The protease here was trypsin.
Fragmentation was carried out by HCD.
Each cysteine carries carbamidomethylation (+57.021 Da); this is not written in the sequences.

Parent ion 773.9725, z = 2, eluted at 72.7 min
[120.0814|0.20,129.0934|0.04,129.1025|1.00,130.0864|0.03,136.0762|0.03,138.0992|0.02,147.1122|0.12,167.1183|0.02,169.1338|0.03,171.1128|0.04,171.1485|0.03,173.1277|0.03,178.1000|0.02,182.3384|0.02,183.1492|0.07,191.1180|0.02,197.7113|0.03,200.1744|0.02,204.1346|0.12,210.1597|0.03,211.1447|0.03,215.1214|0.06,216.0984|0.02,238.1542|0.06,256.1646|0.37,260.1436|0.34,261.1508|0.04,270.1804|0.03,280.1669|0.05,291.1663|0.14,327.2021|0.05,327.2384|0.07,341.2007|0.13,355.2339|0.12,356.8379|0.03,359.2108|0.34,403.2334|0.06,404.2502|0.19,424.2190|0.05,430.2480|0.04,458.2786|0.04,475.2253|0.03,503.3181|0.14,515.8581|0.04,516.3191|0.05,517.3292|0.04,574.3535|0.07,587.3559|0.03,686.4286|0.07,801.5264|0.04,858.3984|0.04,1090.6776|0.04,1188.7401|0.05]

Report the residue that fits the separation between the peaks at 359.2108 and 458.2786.
Spacing 99.0678 -> valine (V), residue mass 99.0684.

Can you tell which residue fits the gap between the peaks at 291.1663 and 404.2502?
The gap amounts to 113.0839; the matching residue is leucine or isoleucine (L/I) at residue mass 113.0841.

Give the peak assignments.
147.1122 y1, 204.1346 y2, 291.1663 y3, 404.2502 y4, 503.3181 y5, 574.3535 y6, 1188.7401 y12, 260.1436 b2, 359.2108 b3, 458.2786 b4, 129.1025 y1-H2O, 130.0864 y1-NH3, 341.2007 b3-H2O, 270.1804 int. VVA, 327.2384 int. KVV, 403.2334 int. AAFL, 120.0814 F immonium

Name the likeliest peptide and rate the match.
MKVVAAFLLAVLSGK, very strong

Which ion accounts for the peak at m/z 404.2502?
m/z 404.2502 represents y4, namely the last 4 residues (LSGK), charge 1+.